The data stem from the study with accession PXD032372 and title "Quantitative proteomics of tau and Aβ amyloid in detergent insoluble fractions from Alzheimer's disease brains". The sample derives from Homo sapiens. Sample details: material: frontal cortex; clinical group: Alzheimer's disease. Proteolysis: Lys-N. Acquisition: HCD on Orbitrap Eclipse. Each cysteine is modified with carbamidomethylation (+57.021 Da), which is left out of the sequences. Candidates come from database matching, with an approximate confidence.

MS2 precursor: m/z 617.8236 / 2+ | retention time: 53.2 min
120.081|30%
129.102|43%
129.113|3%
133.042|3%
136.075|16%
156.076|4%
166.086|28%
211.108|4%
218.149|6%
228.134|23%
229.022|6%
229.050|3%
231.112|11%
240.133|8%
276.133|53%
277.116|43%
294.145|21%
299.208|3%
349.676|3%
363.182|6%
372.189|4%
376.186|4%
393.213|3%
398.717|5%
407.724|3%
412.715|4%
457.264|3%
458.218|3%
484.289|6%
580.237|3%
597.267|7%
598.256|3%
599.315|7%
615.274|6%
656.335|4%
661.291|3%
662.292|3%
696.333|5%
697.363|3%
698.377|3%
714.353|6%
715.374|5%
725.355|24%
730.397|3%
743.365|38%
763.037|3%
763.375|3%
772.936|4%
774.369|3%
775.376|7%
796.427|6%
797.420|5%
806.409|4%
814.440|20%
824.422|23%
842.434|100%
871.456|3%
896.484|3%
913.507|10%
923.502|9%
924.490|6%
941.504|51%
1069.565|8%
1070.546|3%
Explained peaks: y1 +F at 166.09, y2 +Q at 294.15, y3 +V at 393.21, b3 +KVA at 299.21, b5 +GQ at 484.29, b6 +D at 599.32, b7 +G at 656.34, b8 +S at 743.37, b8++ at 372.19, b9 +V at 842.43, b10 +V at 941.50, b11 +Q at 1069.57, y2-H2O at 276.13, y2-NH3 at 277.12, y3-NH3 at 376.19, b8-H2O at 725.36, b8-H2O++ at 363.18, b9-H2O at 824.42, b9-H2O++ at 412.72, b10-H2O at 923.50, b10-NH3 at 924.49, a8 at 715.37, a9 at 814.44, a10 at 913.51, internal-VQ at 228.13, immonium F at 120.08
Putative peptide: KVAGQDGSVVQF, probability 0.99
Mods: none; Chemical formula: C54H87N15O18; Precursor mass error: -2.2 ppm; Backbone bonds with an ion: 8 of 11; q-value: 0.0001; Neutral mass: 1233.633 Da